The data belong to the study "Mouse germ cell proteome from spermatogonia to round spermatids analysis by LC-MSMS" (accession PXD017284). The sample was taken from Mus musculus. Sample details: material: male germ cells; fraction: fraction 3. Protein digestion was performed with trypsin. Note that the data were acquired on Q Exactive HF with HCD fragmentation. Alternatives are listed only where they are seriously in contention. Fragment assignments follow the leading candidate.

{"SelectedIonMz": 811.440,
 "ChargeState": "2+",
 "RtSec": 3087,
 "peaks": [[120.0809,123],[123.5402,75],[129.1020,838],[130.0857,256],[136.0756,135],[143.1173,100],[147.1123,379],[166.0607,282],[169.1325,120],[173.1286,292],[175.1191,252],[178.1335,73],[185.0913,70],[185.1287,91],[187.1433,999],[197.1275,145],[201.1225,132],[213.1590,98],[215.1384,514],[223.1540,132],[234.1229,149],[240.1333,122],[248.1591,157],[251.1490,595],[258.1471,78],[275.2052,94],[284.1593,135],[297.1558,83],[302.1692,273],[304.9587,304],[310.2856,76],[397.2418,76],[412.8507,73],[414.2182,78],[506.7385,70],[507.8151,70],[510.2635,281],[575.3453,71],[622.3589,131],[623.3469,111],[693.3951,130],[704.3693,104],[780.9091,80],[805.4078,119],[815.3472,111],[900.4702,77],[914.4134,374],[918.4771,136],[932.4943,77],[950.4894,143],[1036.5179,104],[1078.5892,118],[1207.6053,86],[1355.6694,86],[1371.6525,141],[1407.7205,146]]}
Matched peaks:
| m/z | ion |
|---|---|
| 147.1123 | y1 |
| 248.1591 | y2 |
| 622.3589 | y6 |
| 693.3951 | y7 |
| 950.4894 | y9 |
| 1078.5892 | y10 |
| 1407.7205 | y13 |
| 704.3693 | y13^2+ |
| 215.1384 | b2 |
| 302.1692 | b3 |
| 129.1020 | y1-H2O |
| 130.0857 | y1-NH3 |
| 932.4943 | y9-H2O |
| 197.1275 | b2-H2O |
| 284.1593 | b3-H2O |
| 397.2418 | b4-H2O |
| 187.1433 | a2 |
| 120.0809 | imm. F |
Sequences that fit:
* TISLEKEQAFGGLTK (0.99)
PTMs: none
Intensity explained: 47%
Bond coverage: 8 of 14
Source protein: RNA exonuclease 4 (Rexo4, Q6PAQ4)
Protein positions: 238-252
Species: Mus musculus
Residues whose order the peaks leave open: T1-I2, L4-E5, E7-Q8, F10-L13